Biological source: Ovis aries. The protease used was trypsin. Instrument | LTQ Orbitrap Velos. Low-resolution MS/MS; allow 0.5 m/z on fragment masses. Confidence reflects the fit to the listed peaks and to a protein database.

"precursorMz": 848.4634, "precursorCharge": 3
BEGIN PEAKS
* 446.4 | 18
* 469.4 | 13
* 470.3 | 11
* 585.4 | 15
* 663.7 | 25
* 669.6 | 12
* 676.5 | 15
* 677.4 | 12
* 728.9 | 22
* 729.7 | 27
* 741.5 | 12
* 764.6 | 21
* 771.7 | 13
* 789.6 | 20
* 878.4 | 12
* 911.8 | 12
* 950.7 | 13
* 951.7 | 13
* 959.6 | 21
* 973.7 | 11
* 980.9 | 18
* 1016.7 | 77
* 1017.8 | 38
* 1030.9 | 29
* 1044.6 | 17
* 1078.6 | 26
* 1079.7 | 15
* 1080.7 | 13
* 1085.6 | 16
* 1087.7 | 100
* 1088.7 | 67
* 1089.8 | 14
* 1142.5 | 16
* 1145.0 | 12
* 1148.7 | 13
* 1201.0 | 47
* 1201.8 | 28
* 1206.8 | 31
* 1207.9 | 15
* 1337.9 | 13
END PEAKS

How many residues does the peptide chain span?
A total of 24 residues.

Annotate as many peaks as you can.
y4 = 446.4 | b6 = 585.4 | b12-H2O(2+) = 663.7 | y13(2+) = 669.6 | y6 = 676.5 | b14(2+) = 764.6 | y7 = 789.6 | b17(2+) = 878.4 | y17(2+) = 911.8 | b9 = 950.7 | y9 = 959.6 | y10 = 1016.7 | y10 M+1 = 1017.8 | y19(2+) = 1030.9 | b10 = 1078.6 | b10 M+1 = 1079.7 | b21(2+) = 1085.6 | y11 = 1087.7 | y11 M+1 = 1088.7 | y21(2+) = 1145.0 | b11 = 1206.8 | b11 M+1 = 1207.9 | y13 = 1337.9

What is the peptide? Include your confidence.
GVVEVTHDLQKHLAGLGLTEAIDK (99%)

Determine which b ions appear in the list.
b6, b9, b10, b11, b14, b17 and b21.

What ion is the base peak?
The identity of the m/z 1087.7 peak is y11: the last 11 residues (AGLGLTEAIDK), charge 1+.

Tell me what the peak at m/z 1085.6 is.
Ion b21(2+) is the peak at m/z 1085.6: the first 21 residues (GVVEVTHDLQKHLAGLGLTEA), charge 2+.